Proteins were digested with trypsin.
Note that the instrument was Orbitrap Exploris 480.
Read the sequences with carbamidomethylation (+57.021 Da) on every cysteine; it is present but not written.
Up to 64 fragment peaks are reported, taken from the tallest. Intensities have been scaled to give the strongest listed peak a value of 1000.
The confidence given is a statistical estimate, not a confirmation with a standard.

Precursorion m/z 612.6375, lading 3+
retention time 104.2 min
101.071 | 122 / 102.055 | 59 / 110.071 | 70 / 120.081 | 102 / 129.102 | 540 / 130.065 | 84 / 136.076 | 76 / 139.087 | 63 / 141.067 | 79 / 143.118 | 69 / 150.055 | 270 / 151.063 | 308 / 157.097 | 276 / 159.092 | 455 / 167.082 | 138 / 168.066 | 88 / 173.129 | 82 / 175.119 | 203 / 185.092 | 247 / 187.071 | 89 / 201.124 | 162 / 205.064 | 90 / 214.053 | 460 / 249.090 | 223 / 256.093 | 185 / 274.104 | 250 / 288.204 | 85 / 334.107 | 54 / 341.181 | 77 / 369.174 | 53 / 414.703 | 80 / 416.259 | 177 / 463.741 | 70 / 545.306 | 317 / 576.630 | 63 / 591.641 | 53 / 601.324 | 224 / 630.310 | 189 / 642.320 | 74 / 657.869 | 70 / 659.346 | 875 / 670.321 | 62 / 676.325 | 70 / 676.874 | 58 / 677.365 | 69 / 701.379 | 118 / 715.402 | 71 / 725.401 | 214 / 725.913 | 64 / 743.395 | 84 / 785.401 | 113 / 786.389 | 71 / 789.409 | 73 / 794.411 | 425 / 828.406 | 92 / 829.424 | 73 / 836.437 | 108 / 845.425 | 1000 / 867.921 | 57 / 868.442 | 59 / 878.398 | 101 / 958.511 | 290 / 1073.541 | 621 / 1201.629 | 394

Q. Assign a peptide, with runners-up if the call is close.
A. TM(ox)GESIKDIWNEQIR - 99%

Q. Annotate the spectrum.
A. 175.119 = y1; 288.204 = y2; 416.259 = y3; 545.306 = y4; 659.346 = y5; 845.425 = y6; 958.511 = y7; 1073.541 = y8; 1201.629 = y9; 601.324 = y9++; 657.869 = y10++; 701.379 = y11++; 794.411 = y13++; 867.921 = y14++; 249.090 = b2; 878.398 = b8; 642.320 = y5-NH3; 828.406 = y6-NH3; 414.703 = y6-NH3++; 785.401 = y13-H2O++; 185.092 = b2-CH4SO; 173.129 = SI-CO internal; 187.071 = GE internal; 201.124 = SI internal; 205.064 = M(ox)G internal; 256.093 = GES-H2O internal; 274.104 = GES internal; 334.107 = M(ox)GE internal; 101.071 = imm Q; 102.055 = imm E; 159.092 = imm W